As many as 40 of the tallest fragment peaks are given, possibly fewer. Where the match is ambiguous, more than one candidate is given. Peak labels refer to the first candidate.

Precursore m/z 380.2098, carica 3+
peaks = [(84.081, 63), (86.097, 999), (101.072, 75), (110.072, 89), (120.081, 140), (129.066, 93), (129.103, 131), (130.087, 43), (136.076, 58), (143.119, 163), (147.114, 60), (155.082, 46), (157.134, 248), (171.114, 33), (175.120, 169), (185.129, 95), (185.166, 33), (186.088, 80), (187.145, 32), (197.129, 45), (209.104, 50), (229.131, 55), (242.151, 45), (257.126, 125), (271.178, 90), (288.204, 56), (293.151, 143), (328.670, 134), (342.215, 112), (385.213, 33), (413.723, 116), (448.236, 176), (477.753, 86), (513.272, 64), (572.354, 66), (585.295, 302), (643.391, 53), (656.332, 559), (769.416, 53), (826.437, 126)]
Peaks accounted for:
175.12,y1
288.20,y2
448.24,y3
585.30,y4
293.15,y4++
656.33,y5
328.67,y5++
769.42,y6
385.21,y6++
826.44,y7
413.72,y7++
477.75,y9++
513.27,y10++
185.13,b2
242.15,b3
271.18,y2-NH3
157.13,a2
101.07,internal AG-CO
129.07,internal AG
143.12,internal GI-CO
171.11,internal GI
186.09,internal GAG
209.10,internal AH
257.13,internal AGAG
86.10,L/I immonium
110.07,H immonium
Top candidate: IAGAGIAHC(cam)LR [firm]
PTMs: carbamidomethylation on C9
Molecular formula: C48H83N17O13S
Calculated monoisotopic mass: 1137.6077 Da
Precursor mass error: -0.1 ppm
Matched intensity: 82%
Bond coverage: 10 of 10
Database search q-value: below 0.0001
Neutral mass: 1137.608 Da
Order not fixed by the main ion series: none

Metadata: Sample details: organism: mouse cecal microbiota; treatment: 100% U-13C glucose labelling; medium: deoxygenated M9 medium with 0.3 g/L sodium thioglycolate; setting: anaerobic incubation. Cleaved with trypsin. Data were collected with HCD fragmentation on Orbitrap Fusion Lumos.